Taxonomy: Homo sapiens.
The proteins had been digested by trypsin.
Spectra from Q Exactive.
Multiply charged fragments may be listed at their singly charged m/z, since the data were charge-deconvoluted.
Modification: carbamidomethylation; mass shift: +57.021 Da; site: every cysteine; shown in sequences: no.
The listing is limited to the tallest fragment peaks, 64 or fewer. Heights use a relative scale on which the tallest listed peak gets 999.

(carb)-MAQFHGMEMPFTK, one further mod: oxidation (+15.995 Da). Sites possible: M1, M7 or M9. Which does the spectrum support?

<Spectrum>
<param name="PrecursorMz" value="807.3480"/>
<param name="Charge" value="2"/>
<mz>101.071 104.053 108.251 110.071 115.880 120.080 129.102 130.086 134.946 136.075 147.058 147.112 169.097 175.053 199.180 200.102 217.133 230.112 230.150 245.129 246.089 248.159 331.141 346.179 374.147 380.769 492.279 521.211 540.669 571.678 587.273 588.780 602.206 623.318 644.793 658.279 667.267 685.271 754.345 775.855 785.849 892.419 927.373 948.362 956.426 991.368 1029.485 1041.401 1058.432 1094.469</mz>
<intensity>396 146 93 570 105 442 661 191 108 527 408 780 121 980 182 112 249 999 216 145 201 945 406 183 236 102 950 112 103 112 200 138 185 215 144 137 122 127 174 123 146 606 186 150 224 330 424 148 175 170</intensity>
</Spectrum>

The signal assigned to y5 at 623.318 and b8 at 991.368 is compatible with M7 and not with M9. What is seen for b1 at 175.053, b2 at 246.089 and b3 at 374.147 fits M7 and does not fit M1. Answer: M7 ((carb)-MAQFHGM(ox)EMPFTK).

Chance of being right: 85%
Matched peaks:
101.071	Q immonium
104.053	M immonium
110.071	H immonium
120.080	F immonium
129.102	y1-H2O
130.086	y1-NH3
147.058	a1
147.112	y1
175.053	b1
200.102	int(AQ)
217.133	int(PF-CO)
230.150	y2-H2O
245.129	int(PF)
246.089	b2
248.159	y2
374.147	b3
492.279	y4
521.211	b4
623.318	y5
658.279	b5
892.419	y8-CH4SO
927.373	b8-CH4SO
991.368	b8